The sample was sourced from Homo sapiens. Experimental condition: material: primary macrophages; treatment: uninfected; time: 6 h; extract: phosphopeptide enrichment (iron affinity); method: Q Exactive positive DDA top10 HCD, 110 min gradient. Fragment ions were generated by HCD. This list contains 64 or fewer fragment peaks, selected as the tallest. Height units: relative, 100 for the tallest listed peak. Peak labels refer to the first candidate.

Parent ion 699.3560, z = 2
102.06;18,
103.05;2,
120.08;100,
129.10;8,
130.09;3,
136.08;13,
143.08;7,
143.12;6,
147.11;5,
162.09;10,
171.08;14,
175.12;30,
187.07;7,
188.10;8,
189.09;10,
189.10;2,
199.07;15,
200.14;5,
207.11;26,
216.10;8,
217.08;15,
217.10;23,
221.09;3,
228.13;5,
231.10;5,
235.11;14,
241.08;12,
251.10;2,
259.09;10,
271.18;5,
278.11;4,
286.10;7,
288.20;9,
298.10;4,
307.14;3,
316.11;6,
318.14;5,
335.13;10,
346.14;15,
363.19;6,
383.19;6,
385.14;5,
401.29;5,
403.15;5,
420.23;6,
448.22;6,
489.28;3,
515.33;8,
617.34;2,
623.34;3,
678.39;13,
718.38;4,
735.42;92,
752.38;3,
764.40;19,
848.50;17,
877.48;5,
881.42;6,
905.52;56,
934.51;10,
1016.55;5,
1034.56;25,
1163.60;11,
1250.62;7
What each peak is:
175.12 → y_1
288.20 → y_2
401.29 → y_3
515.33 → y_4
678.39 → y_5
735.42 → y_6
848.50 → y_7
905.52 → y_8
1034.56 → y_9
1163.60 → y_10
235.11 → b_2
271.18 → y_2-NH3
718.38 → y_6-NH3
1016.55 → y_9-H2O
217.10 → b_2-H2O
346.14 → b_3-H2O
207.11 → a_2
187.07 → internal EG
200.14 → internal NI-CO
221.09 → internal GY
228.13 → internal NI
231.10 → internal EE-CO
241.08 → internal EE-H2O
259.09 → internal EE
278.11 → internal YN
298.10 → internal EEG-H2O
316.11 → internal EEG
335.13 → internal GYN
403.15 → internal SEEG
448.22 → internal IGYN
102.06 → E immonium
120.08 → F immonium
136.08 → Y immonium
Peptide: FSEEGIGYNIIR, probability 99%
Formula: C63H96N16O20; Calculated monoisotopic mass: 1396.6987 Da; Mass error: -0.9 ppm; Matched intensity: 73%; Source protein: Lysosomal acid glucosylceramidase (GBA1, P04062); Species: Homo sapiens; Order taken from the database: F1-S2